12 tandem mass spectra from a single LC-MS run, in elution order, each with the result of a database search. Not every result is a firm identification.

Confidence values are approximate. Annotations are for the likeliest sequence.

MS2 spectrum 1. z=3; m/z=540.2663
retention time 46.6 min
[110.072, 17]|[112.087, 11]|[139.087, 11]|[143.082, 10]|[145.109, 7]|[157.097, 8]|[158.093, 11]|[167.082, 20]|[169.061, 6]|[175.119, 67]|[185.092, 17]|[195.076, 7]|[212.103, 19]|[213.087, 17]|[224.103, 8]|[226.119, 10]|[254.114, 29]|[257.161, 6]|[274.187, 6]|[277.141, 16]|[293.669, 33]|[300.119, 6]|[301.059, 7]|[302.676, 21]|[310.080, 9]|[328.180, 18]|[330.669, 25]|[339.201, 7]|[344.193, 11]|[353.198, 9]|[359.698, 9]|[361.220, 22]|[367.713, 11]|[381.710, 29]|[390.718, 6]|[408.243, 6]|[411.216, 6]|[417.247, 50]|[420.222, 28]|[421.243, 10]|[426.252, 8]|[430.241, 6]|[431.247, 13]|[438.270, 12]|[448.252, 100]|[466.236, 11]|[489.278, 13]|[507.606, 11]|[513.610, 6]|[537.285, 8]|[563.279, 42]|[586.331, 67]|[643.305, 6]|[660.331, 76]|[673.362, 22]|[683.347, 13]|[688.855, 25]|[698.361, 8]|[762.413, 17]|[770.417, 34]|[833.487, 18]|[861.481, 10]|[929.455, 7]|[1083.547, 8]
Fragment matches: 175.119 -> y1+; 274.187 -> y2+; 361.220 -> y3+; 448.252 -> y4+; 563.279 -> y5+; 660.331 -> y6+; 330.669 -> y6++; 438.270 -> b2+; 158.093 -> y1-NH3+; 257.161 -> y2-NH3+; 344.193 -> y3-NH3+; 430.241 -> y4-H2O+; 643.305 -> y6-NH3+; 1083.547 -> y11-H3PO4+; 421.243 -> b2-NH3+; 302.676 -> b4-H3PO4++; 353.198 -> b5-H3PO4++; 762.413 -> b6-H3PO4+; 381.710 -> b6-H3PO4++; 861.481 -> b7-H3PO4+; 431.247 -> b7-H3PO4++; 537.285 -> b9-H3PO4++; 507.606 -> precursor-H3PO4+++; 157.097 -> internal GV; 185.092 -> internal PD-CO; 213.087 -> internal PD; 300.119 -> internal PDS; 110.072 -> immonium H; 112.087 -> immonium R-NH3; 145.109 -> whole tag
Likeliest peptide: [iTRAQ4plex]-HRPS[Phospho]TGVPDSSVR 0.95 or [iTRAQ4plex]-HRPST[Phospho]GVPDSSVR 0.05
The fragments leave the site open.
Precursor neutral mass: 1617.777 Da

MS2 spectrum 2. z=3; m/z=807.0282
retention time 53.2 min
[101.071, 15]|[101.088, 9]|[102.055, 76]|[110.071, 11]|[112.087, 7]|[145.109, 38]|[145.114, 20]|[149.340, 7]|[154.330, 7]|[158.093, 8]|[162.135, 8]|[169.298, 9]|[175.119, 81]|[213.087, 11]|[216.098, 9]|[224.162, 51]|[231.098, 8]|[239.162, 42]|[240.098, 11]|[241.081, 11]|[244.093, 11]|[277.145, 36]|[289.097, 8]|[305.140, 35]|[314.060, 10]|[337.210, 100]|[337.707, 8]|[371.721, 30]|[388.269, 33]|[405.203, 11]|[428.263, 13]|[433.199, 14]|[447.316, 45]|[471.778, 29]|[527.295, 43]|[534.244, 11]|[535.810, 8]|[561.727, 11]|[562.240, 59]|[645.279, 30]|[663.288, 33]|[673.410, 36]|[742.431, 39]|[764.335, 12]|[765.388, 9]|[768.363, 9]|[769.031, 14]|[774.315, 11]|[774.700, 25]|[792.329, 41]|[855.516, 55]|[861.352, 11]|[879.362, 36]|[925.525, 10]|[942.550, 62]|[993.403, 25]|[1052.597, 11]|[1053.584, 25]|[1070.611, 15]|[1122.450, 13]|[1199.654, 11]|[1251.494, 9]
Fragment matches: 175.119 -> y1+; 447.316 -> y2+; 224.162 -> y2++; 673.410 -> y4+; 337.210 -> y4++; 305.140 -> b1+; 433.199 -> b2+; 562.240 -> b3+; 663.288 -> b4+; 792.329 -> b5+; 879.362 -> b6+; 993.403 -> b7+; 1122.450 -> b8+; 1251.494 -> b9+; 158.093 -> y1-NH3+; 742.431 -> y5-H3PO4+; 371.721 -> y5-H3PO4++; 855.516 -> y6-H3PO4+; 428.263 -> y6-H3PO4++; 942.550 -> y7-H3PO4+; 471.778 -> y7-H3PO4++; 1070.611 -> y8-H3PO4+; 535.810 -> y8-H3PO4++; 1199.654 -> y9-H3PO4+; 765.388 -> y12-H3PO4++; 645.279 -> b4-H2O+; 774.315 -> b5-H2O+; 861.352 -> b6-H2O+; 277.145 -> a1+; 405.203 -> a2+; 534.244 -> a3+; 764.335 -> a5+; 213.087 -> internal ET-H2O; 216.098 -> internal QS; 231.098 -> internal ET; 244.093 -> internal NE; 101.071 -> immonium Q; 102.055 -> immonium E; 112.087 -> immonium R-NH3; 145.109 -> whole tag
Likeliest peptide: [iTRAQ4plex]-C[Carbamidomethyl]QETESNEEQSIS[Phospho]PEK[iTRAQ4plex]R 0.99
Precursor neutral mass: 2418.063 Da

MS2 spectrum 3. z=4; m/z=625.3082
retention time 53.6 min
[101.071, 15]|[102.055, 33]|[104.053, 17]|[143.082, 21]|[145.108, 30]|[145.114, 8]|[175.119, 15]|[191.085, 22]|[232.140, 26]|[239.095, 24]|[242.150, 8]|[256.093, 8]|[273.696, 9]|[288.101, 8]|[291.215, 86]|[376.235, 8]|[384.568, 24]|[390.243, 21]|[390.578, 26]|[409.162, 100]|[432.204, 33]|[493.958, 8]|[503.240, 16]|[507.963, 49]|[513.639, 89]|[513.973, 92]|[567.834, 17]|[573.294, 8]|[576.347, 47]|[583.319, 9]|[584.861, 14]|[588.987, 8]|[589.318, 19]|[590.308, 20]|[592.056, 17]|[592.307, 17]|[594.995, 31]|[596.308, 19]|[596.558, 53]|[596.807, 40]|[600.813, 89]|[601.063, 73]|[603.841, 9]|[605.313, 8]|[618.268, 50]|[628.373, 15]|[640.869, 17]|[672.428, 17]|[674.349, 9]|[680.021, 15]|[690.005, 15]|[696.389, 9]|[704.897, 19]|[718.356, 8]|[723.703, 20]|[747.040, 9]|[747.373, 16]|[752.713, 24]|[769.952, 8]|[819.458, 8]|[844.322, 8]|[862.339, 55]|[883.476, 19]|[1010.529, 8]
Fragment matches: 291.215 -> y1+; 672.428 -> y4+; 584.861 -> y8++; 390.243 -> y8+++; 769.952 -> y11++; 513.639 -> y11+++; 594.995 -> y13+++; 232.140 -> b1+; 576.347 -> y8-NH3++; 640.869 -> y9-NH3++; 704.897 -> y10-NH3++; 883.476 -> y13-NH3++; 432.204 -> b3-H3PO4+; 503.240 -> b4-H3PO4+; 618.268 -> b5-H3PO4+; 862.339 -> b7-H3PO4+; 600.813 -> precursor-H3PO4++++; 101.071 -> immonium Q; 102.055 -> immonium E; 104.053 -> immonium M; 145.108 -> whole tag; 390.578 -> y8+++ 13C; 513.973 -> y11+++ 13C; 601.063 -> precursor-H3PO4++++ 13C
Likeliest peptide: [iTRAQ4plex]-SMS[Phospho]ADEDLQEPSRRPQRK[iTRAQ4plex] 0.85 or [iTRAQ4plex]-S[Phospho]MSADEDLQEPSRRPQRK[iTRAQ4plex] 0.05
The fragments leave the site open.
Precursor neutral mass: 2497.204 Da

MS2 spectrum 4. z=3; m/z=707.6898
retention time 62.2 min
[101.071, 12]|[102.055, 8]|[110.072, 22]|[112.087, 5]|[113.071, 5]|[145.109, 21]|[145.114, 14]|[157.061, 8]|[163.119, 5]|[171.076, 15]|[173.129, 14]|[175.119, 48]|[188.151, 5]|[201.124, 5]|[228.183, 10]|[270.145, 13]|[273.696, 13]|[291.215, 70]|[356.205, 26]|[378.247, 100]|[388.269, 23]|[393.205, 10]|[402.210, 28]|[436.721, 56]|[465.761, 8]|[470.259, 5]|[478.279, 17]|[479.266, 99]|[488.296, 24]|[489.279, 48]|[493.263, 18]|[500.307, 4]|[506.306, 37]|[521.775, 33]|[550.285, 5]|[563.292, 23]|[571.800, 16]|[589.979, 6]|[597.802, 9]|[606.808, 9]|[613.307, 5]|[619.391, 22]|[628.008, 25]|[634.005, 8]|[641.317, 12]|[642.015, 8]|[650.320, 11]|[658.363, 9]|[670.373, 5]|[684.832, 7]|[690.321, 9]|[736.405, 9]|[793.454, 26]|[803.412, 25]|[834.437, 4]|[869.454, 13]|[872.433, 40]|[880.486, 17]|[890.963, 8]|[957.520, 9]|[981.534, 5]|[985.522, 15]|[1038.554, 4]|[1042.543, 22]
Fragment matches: 291.215 -> y1+; 378.247 -> y2+; 506.306 -> y3+; 619.391 -> y4+; 793.454 -> y6+; 880.486 -> y7+; 981.534 -> y8+; 1038.554 -> y9+; 500.307 -> b3+; 803.412 -> b6+; 402.210 -> b6++; 488.296 -> y3-H2O+; 489.279 -> y3-NH3+; 670.373 -> b5-H2O+; 393.205 -> b6-H2O++; 872.433 -> b7-H3PO4+; 436.721 -> b7-H3PO4++; 985.522 -> b8-H3PO4+; 493.263 -> b8-H3PO4++; 1042.543 -> b9-H3PO4+; 521.775 -> b9-H3PO4++; 173.129 -> internal SL-CO; 201.124 -> internal SL; 101.071 -> immonium Q; 112.087 -> immonium R-NH3; 145.109 -> whole tag
Likeliest peptide: [iTRAQ4plex]-RAQSTDS[Phospho]LGTSSSLQSK[iTRAQ4plex] 0.98
Precursor neutral mass: 2120.048 Da

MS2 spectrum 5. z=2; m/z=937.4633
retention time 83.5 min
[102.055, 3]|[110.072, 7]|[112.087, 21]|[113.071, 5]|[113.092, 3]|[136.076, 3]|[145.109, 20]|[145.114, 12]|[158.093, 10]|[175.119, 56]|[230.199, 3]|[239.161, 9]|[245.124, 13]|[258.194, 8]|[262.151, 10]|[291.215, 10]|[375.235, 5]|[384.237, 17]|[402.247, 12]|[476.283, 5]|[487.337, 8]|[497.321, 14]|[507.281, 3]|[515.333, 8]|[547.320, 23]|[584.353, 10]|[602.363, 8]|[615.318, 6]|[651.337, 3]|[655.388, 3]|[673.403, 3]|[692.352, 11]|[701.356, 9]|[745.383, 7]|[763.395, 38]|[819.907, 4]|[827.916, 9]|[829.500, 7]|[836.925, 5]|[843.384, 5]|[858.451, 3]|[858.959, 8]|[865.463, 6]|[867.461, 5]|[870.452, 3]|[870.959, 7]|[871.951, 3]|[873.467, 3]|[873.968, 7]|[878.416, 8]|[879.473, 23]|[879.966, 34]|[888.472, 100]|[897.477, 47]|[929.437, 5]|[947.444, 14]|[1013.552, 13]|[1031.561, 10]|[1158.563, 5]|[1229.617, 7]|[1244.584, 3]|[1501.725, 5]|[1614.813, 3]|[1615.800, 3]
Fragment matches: 175.119 -> y1+; 262.151 -> y2+; 375.235 -> y3+; 476.283 -> y4+; 547.320 -> y5+; 763.395 -> y7+; 878.416 -> y8+; 258.194 -> b1+; 402.247 -> b3+; 515.333 -> b4+; 602.363 -> b5+; 673.403 -> b6+; 829.500 -> b7+; 158.093 -> y1-NH3+; 245.124 -> y2-NH3+; 745.383 -> y7-H2O+; 947.444 -> y9-H3PO4+; 384.237 -> b3-H2O+; 497.321 -> b4-H2O+; 584.353 -> b5-H2O+; 655.388 -> b6-H2O+; 1013.552 -> b9-H3PO4+; 507.281 -> b9-H3PO4++; 1229.617 -> b11-H3PO4+; 615.318 -> b11-H3PO4++; 701.356 -> b13-H3PO4++; 230.199 -> a1+; 487.337 -> a4+; 888.472 -> precursor-H3PO4++; 102.055 -> immonium E; 112.087 -> immonium R-NH3; 145.109 -> whole tag; 113.092 -> immonium R-NH3 13C
Likeliest peptide: [iTRAQ4plex]-LGSLSARS[Phospho]DSEATISR 0.98
Precursor neutral mass: 1872.912 Da

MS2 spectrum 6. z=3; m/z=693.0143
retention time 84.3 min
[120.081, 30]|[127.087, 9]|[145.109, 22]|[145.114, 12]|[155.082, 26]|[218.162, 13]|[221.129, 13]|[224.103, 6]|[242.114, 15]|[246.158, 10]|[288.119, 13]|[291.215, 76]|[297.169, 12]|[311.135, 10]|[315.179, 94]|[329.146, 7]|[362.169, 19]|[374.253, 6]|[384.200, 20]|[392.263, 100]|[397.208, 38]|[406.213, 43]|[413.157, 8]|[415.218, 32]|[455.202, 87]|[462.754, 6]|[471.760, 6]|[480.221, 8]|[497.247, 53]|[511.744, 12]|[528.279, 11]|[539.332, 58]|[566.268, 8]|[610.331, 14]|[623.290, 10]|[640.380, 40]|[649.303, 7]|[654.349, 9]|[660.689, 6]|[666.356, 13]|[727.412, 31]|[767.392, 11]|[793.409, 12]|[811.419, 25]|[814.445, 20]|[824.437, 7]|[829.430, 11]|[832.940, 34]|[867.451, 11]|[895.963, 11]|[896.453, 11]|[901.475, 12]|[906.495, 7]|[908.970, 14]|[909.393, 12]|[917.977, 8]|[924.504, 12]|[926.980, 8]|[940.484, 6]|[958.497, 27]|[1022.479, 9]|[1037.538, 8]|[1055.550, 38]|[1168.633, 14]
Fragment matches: 291.215 -> y1+; 392.263 -> y2+; 539.332 -> y3+; 640.380 -> y4+; 727.412 -> y5+; 814.445 -> y6+; 901.475 -> y7+; 958.497 -> y8+; 1055.550 -> y9+; 528.279 -> y9++; 1168.633 -> y10+; 832.940 -> y15++; 246.158 -> b1+; 413.157 -> b2+; 362.169 -> b5++; 909.393 -> b7+; 455.202 -> b7++; 1022.479 -> b8+; 511.744 -> b8++; 374.253 -> y2-H2O+; 940.484 -> y8-H2O+; 1037.538 -> y9-H2O+; 867.451 -> y16-H3PO4++; 315.179 -> b2-H3PO4+; 811.419 -> b7-H3PO4+; 406.213 -> b7-H3PO4++; 924.504 -> b8-H3PO4+; 462.754 -> b8-H3PO4++; 623.290 -> b11-H2O++; 218.162 -> a1+; 127.087 -> internal PG-CO; 155.082 -> internal PG; 224.103 -> internal PGS-H2O; 242.114 -> internal PGS; 329.146 -> internal PGSS; 397.208 -> internal ADLP; 497.247 -> internal PGRAD; 610.331 -> internal PGRADL; 120.081 -> immonium F; 145.109 -> whole tag
Likeliest peptide: [iTRAQ4plex]-TS[Phospho]PGRADLPGSSSTFTK[iTRAQ4plex] 0.99
Precursor neutral mass: 2076.021 Da

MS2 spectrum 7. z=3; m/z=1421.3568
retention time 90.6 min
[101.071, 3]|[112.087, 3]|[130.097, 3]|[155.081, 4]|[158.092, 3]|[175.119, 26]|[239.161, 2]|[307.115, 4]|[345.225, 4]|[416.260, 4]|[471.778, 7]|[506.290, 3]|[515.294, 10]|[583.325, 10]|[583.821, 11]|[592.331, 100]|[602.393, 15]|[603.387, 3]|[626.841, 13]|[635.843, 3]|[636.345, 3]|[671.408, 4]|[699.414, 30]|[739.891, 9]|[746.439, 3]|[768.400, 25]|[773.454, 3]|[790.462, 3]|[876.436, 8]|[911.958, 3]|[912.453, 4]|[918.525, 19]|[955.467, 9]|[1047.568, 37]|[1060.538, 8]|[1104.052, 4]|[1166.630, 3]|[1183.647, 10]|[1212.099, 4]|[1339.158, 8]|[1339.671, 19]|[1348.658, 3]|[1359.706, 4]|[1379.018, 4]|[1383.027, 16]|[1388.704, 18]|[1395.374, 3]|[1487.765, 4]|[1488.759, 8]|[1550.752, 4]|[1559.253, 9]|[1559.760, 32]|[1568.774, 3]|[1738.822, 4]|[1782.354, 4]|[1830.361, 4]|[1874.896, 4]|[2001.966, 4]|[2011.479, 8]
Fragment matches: 175.119 -> y1+; 345.225 -> y3+; 416.260 -> y4+; 699.414 -> y7+; 471.778 -> y9++; 515.294 -> y10++; 1183.647 -> y12+; 592.331 -> y12++; 602.393 -> b3+; 790.462 -> b5+; 918.525 -> b6+; 1047.568 -> b7+; 1359.706 -> b10+; 1487.765 -> b11+; 158.092 -> y1-NH3+; 506.290 -> y10-H2O++; 1166.630 -> y12-NH3+; 583.325 -> y12-H2O++; 583.821 -> y12-NH3++; 626.841 -> y13-H3PO4++; 739.891 -> y15-H3PO4++; 768.400 -> y16-H3PO4++; 876.436 -> y18-H3PO4++; 911.958 -> y19-H3PO4++; 955.467 -> y20-H3PO4++; 1060.538 -> y22-H3PO4++; 1104.052 -> y23-H3PO4++; 1339.158 -> y29-H3PO4++; 1559.253 -> y33-H3PO4++; 671.408 -> b4-H2O+; 1874.896 -> b36-H3PO4++; 1388.704 -> precursor-H3PO4+++; 155.081 -> internal GP; 101.071 -> immonium Q; 112.087 -> immonium R-NH3; 912.453 -> y19-H3PO4++ 13C; 1339.671 -> y29-H3PO4++ 13C
Likeliest peptide: [iTRAQ4plex]-K[iTRAQ4plex]ANSTQEPSQQPASSGASPLSASEGPES[Phospho]PGSSRPSVAGLR 0.99
Precursor neutral mass: 4261.049 Da

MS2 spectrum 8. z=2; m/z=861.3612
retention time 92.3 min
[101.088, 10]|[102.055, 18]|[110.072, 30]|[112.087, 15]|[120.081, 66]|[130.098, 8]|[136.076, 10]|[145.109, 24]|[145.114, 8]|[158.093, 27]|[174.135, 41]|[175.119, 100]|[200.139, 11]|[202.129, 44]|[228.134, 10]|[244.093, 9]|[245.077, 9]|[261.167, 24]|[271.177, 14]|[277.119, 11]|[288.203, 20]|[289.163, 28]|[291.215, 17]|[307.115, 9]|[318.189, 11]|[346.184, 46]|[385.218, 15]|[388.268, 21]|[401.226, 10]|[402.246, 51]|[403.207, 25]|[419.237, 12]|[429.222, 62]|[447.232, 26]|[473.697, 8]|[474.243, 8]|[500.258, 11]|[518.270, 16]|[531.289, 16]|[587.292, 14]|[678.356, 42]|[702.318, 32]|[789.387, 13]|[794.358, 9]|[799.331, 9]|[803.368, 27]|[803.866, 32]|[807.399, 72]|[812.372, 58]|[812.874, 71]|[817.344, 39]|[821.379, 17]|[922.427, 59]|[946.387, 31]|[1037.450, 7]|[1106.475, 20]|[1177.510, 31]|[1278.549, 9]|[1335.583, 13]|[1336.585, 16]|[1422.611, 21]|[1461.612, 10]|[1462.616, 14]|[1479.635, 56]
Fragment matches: 175.119 -> y1+; 288.203 -> y2+; 402.246 -> y3+; 531.289 -> y4+; 678.356 -> y5+; 807.399 -> y6+; 922.427 -> y7+; 1037.450 -> y8+; 202.129 -> b1+; 289.163 -> b2+; 346.184 -> b3+; 447.232 -> b4+; 518.270 -> b5+; 158.093 -> y1-NH3+; 271.177 -> y2-NH3+; 385.218 -> y3-NH3+; 789.387 -> y6-H2O+; 1106.475 -> y9-H3PO4+; 1177.510 -> y10-H3PO4+; 1278.549 -> y11-H3PO4+; 1335.583 -> y12-H3PO4+; 1422.611 -> y13-H3PO4+; 429.222 -> b4-H2O+; 500.258 -> b5-H2O+; 587.292 -> b6-H3PO4+; 702.318 -> b7-H3PO4+; 817.344 -> b8-H3PO4+; 946.387 -> b9-H3PO4+; 174.135 -> a1+; 261.167 -> a2+; 318.189 -> a3+; 419.237 -> a4+; 812.372 -> precursor-H3PO4++; 200.139 -> internal NL-CO; 228.134 -> internal NL; 244.093 -> internal EN; 245.077 -> internal DE; 277.119 -> internal EF; 102.055 -> immonium E; 112.087 -> immonium R-NH3; 120.081 -> immonium F; 145.109 -> whole tag; 812.874 -> precursor-H3PO4++ 13C; 1336.585 -> y12-H3PO4+ 13C
Likeliest peptide: [iTRAQ4plex]-GSGTAS[Phospho]DDEFENLR 0.99
Precursor neutral mass: 1720.708 Da

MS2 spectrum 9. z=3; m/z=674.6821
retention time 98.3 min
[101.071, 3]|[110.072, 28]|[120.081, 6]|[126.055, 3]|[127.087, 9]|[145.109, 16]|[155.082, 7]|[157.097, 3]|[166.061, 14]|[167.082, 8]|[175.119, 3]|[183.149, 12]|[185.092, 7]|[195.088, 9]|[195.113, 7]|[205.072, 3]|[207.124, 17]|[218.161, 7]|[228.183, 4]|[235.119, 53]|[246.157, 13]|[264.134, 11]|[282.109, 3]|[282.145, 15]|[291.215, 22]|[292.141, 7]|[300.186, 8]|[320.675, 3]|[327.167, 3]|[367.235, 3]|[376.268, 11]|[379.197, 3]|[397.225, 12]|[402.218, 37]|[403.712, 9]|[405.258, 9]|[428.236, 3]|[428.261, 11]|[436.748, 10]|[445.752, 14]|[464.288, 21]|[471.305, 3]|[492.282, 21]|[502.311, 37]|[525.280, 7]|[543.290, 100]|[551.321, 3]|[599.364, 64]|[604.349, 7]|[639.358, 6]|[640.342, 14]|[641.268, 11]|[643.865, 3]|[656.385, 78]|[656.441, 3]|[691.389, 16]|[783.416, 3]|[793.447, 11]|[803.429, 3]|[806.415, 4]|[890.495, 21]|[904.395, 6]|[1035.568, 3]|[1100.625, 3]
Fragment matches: 291.215 -> y1+; 405.258 -> y2+; 502.311 -> y3+; 599.364 -> y4+; 300.186 -> y4++; 656.385 -> y5+; 793.447 -> y6+; 397.225 -> y6++; 890.495 -> y7+; 445.752 -> y7++; 1100.625 -> y9+; 691.389 -> y12++; 246.157 -> b1+; 641.268 -> b4+; 639.358 -> y5-NH3+; 783.416 -> y14-H3PO4++; 428.261 -> b3-H3PO4+; 543.290 -> b4-H3PO4+; 640.342 -> b5-H3PO4+; 904.395 -> b7-H2O+; 218.161 -> a1+; 127.087 -> internal GP-CO; 155.082 -> internal GP; 157.097 -> internal PS-CO; 167.082 -> internal PS-H2O; 185.092 -> internal PS; 195.088 -> internal HG; 195.113 -> internal PP; 207.124 -> internal PH-CO; 235.119 -> internal PH; 264.134 -> internal PPS-H2O; 282.145 -> internal PPS; 292.141 -> internal PHG; 379.197 -> internal PPSP; 492.282 -> internal PPSPL; 110.072 -> immonium H; 145.109 -> whole tag
Likeliest peptide: [iTRAQ4plex]-TLS[Phospho]DPPSPLPHGPPNK[iTRAQ4plex] 0.99
Precursor neutral mass: 2021.024 Da

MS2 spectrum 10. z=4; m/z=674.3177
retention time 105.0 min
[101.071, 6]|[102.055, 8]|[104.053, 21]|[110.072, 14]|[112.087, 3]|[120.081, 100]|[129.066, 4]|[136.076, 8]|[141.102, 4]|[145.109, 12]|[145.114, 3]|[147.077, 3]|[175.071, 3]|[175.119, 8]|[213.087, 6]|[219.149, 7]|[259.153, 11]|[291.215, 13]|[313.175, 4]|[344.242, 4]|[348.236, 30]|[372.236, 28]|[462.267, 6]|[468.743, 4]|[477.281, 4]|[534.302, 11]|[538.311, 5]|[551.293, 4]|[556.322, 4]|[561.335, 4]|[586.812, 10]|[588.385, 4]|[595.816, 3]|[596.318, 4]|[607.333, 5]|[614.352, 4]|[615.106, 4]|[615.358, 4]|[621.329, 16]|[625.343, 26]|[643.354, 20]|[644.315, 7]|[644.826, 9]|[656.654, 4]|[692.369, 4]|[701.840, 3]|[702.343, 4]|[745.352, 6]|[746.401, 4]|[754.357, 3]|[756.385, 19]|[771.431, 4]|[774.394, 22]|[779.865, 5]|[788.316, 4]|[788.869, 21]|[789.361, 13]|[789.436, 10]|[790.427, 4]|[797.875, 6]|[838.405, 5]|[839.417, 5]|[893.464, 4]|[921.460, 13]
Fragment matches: 291.215 -> y1+; 348.236 -> y2+; 477.281 -> y3+; 534.302 -> y4+; 621.329 -> y5+; 692.369 -> y6+; 259.153 -> b1+; 372.236 -> b2+; 556.322 -> b4+; 643.354 -> b5+; 774.394 -> b6+; 921.460 -> b7+; 551.293 -> y10-H3PO4++; 586.812 -> y11-H3PO4++; 701.840 -> y13-H3PO4++; 745.352 -> y14-H3PO4++; 788.869 -> y15-H3PO4++; 838.405 -> y16-H3PO4++; 538.311 -> b4-H2O+; 625.343 -> b5-H2O+; 756.385 -> b6-H2O+; 344.242 -> a2+; 615.358 -> a5+; 746.401 -> a6+; 893.464 -> a7+; 147.077 -> internal SS-CO; 175.071 -> internal SS; 102.055 -> immonium E; 104.053 -> immonium M; 112.087 -> immonium R-NH3; 120.081 -> immonium F; 145.109 -> whole tag; 702.343 -> y13-H3PO4++ 13C
Likeliest peptide: [iTRAQ4plex]-NLPSSMFVSSDDASRS[Phospho]PASGEGK[iTRAQ4plex] 0.75 or [iTRAQ4plex]-NLPSSMFVSSDDAS[Phospho]RSPASGEGK[iTRAQ4plex] 0.20
The fragments leave the site open.
Precursor neutral mass: 2693.242 Da

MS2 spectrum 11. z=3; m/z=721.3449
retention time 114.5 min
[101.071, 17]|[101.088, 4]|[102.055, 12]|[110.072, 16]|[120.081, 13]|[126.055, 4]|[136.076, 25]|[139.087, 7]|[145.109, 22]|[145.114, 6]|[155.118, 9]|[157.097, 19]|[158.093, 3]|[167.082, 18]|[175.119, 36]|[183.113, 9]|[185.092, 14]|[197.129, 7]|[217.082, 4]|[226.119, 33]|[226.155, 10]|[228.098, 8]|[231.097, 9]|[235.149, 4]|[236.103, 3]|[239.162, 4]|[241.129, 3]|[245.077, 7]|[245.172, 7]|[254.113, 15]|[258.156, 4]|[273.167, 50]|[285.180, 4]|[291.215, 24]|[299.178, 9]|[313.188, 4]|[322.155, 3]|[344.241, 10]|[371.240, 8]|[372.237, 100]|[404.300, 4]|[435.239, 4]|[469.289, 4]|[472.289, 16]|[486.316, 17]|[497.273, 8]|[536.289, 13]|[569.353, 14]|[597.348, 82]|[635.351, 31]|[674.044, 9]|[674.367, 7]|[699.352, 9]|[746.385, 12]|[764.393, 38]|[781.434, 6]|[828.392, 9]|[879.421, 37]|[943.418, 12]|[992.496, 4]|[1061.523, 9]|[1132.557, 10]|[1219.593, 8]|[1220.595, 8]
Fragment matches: 175.119 -> y1+; 322.155 -> y2+; 435.239 -> y3+; 536.289 -> y4+; 699.352 -> y5+; 828.392 -> y6+; 943.418 -> y7+; 273.167 -> b1+; 372.237 -> b2+; 469.289 -> b3+; 597.348 -> b4+; 781.434 -> b6+; 1219.593 -> b10+; 158.093 -> y1-NH3+; 258.156 -> y2-CH4SO+; 371.240 -> y3-CH4SO+; 472.289 -> y4-CH4SO+; 635.351 -> y5-CH4SO+; 764.393 -> y6-CH4SO+; 879.421 -> y7-CH4SO+; 245.172 -> a1+; 344.241 -> a2+; 569.353 -> a4+; 157.097 -> internal PS-CO; 167.082 -> internal PS-H2O; 185.092 -> internal PS; 197.129 -> internal VP; 217.082 -> internal DE-CO; 226.119 -> internal PQ; 245.077 -> internal DE; 101.071 -> immonium Q; 102.055 -> immonium E; 136.076 -> immonium Y; 145.109 -> whole tag; 1220.595 -> b10+ 13C
Likeliest peptide: [iTRAQ4plex]-QVPQPSS[Phospho]ASLDEYTLM[Oxidation]R 0.50 or [iTRAQ4plex]-QVPQPSSAS[Phospho]LDEYTLM[Oxidation]R 0.35
The fragments leave the site open.
Precursor neutral mass: 2161.013 Da

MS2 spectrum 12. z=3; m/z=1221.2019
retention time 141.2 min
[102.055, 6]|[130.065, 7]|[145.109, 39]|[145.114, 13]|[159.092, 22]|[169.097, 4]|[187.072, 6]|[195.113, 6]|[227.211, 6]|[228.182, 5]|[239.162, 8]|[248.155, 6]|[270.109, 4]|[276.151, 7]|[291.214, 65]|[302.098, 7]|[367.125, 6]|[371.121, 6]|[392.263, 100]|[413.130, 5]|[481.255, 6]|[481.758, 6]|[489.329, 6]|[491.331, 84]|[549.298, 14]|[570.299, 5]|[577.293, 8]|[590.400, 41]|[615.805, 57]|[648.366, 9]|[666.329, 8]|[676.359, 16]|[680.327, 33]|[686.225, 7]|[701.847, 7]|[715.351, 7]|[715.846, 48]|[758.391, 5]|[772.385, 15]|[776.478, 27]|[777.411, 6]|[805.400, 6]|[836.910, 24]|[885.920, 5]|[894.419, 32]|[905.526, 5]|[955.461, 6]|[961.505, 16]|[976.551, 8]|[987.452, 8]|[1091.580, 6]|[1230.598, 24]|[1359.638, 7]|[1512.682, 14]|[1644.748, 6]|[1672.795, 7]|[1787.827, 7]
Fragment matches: 291.214 -> y1+; 392.263 -> y2+; 491.331 -> y3+; 590.400 -> y4+; 776.478 -> y5+; 905.526 -> y6+; 976.551 -> y7+; 1091.580 -> y8+; 276.151 -> b1+; 577.293 -> b4+; 676.359 -> b5+; 805.400 -> b6+; 961.505 -> b7+; 481.255 -> b7++; 1230.598 -> b10+; 615.805 -> b10++; 1359.638 -> b11+; 680.327 -> b11++; 715.846 -> b12++; 772.385 -> b13++; 1672.795 -> b14+; 836.910 -> b14++; 1787.827 -> b15+; 894.419 -> b15++; 987.452 -> b17++; 1644.748 -> y29-H3PO4++; 885.920 -> b15-NH3++; 248.155 -> a1+; 549.298 -> a4+; 648.366 -> a5+; 777.411 -> a6+; 187.072 -> internal GE; 270.109 -> internal GPD; 302.098 -> internal EDG; 102.055 -> immonium E; 159.092 -> immonium W; 145.109 -> whole tag; 481.758 -> b7++ 13C
Likeliest peptide: [iTRAQ4plex]-MGPFVERGPDEAIEDGEEGS[Phospho]EDDAEWVVTK[iTRAQ4plex] 0.90
Precursor neutral mass: 3660.584 Da

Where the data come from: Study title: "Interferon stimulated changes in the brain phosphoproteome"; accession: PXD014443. Sampled organism(s): Mus musculus. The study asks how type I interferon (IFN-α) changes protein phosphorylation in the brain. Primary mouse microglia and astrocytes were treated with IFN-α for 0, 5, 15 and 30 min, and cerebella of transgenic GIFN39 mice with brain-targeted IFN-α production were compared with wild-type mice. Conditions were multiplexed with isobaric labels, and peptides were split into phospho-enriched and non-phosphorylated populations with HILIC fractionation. Digestion protease: trypsin. Instrument = Q Exactive.